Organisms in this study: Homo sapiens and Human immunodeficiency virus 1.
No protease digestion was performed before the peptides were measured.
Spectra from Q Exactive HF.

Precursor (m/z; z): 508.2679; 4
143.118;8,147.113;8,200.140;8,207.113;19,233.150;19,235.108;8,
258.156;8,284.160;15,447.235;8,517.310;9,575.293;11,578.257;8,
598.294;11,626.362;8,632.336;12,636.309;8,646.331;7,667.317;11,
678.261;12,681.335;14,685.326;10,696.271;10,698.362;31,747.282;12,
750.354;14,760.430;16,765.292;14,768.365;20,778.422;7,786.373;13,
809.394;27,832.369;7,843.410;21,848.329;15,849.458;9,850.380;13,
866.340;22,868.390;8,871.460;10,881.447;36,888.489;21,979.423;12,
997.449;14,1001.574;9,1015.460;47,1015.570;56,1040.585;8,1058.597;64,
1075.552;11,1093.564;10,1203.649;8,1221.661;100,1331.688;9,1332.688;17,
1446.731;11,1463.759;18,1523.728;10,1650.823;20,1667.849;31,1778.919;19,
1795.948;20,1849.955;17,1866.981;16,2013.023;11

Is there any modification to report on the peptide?
None to report.

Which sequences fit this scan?
YAKGFGGQYGIQKDRVDK, very strong, 99%

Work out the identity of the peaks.
y1 at 147.113 | internal AK at 200.140 | a2 at 207.113 | b2 at 235.108 | y4 at 517.310 | y5 at 632.336 | b7 at 681.335 | y6 at 760.430 | b8 at 809.394 | y7-NH3 at 871.460 | y7 at 888.489 | y8 at 1001.574 | y9-H2O at 1040.585 | y9 at 1058.597 | y10-H2O at 1203.649 | y10 at 1221.661 | y11-NH3 at 1332.688 | y13-NH3 at 1446.731 | y13 at 1463.759 | y15-NH3 at 1650.823 | y15 at 1667.849 | y16-NH3 at 1778.919 | y16 at 1795.948 | y17-NH3 at 1849.955 | y17 at 1866.981

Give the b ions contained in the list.
b2, b7 and b8.